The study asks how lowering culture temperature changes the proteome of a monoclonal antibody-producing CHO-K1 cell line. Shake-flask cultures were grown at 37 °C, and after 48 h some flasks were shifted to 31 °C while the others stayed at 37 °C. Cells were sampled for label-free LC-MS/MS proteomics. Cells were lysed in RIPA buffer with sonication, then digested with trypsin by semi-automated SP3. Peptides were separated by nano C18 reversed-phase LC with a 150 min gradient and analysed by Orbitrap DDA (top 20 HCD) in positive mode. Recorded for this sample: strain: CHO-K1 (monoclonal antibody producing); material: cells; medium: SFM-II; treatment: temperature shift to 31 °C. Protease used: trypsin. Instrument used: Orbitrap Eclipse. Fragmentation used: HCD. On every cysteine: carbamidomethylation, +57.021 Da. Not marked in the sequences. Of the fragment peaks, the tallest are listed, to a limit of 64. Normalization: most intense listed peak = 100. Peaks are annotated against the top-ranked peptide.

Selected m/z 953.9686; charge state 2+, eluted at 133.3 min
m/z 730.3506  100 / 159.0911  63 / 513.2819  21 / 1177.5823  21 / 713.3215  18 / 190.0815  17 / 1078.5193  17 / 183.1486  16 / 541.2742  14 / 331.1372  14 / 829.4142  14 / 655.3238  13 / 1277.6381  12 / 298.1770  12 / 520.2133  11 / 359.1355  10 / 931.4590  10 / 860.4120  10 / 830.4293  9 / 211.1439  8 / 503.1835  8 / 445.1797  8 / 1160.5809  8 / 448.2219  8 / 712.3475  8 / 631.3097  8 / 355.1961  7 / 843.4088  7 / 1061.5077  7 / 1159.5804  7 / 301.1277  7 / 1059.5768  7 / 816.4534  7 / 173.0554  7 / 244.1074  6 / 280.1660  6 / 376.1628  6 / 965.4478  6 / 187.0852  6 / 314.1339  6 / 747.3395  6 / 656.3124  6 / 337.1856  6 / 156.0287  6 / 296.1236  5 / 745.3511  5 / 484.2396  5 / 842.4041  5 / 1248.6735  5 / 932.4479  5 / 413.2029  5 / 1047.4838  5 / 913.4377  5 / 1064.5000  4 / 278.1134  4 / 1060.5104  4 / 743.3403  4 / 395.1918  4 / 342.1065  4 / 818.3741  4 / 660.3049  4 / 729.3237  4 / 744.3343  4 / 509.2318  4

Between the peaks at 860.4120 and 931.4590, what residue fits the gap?
Gap of 71.0470 observed, consistent with residue mass 71.0371 for alanine (A).

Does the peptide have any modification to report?
No, none.

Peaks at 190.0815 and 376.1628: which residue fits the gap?
Between the peaks lies a gap of 186.0813, matching tryptophan (W), for which the residue mass is 186.0793.

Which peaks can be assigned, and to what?
730.3506 (y7) | 159.0911 (immonium W) | 1177.5823 (b11) | 713.3215 (y7-NH3) | 190.0815 (y2) | 1078.5193 (b10) | 183.1486 (internal PI-CO) | 541.2742 (internal PISGW) | 331.1372 (internal SGW) | 829.4142 (y8) | 298.1770 (internal PIS) | 520.2133 (y5) | 359.1355 (y3-NH3) | 931.4590 (b9) | 860.4120 (b8) | 211.1439 (internal PI) | 503.1835 (y5-NH3) | 445.1797 (internal SGWN) | 1160.5809 (b11-NH3) | 448.2219 (b4) | 712.3475 (y7-H2O) | 631.3097 (internal PDTVAF) | 355.1961 (internal PISG) | 1061.5077 (b10-NH3) | 1159.5804 (b11-H2O) | 301.1277 (internal WN) | 173.0554 (y2-NH3) | 244.1074 (internal GW) | 280.1660 (internal PIS-H2O) | 376.1628 (y3) | 314.1339 (internal PDT) | 296.1236 (internal PDT-H2O) | 484.2396 (internal PDTVA) | 842.4041 (b8-H2O) | 413.2029 (internal PDTV) | 913.4377 (b9-H2O) | 278.1134 (internal YN) | 1060.5104 (b10-H2O) | 743.3403 (b7-H2O) | 660.3049 (b6) | 744.3343 (b7-NH3)

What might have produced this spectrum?
IGYNPDTVAFVPISGWNG
Confidence in the match: confident, 99%
Alternative assignments: none in contention

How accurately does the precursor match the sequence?
The mass error is -1.8 ppm, as the calculated m/z is 953.9703.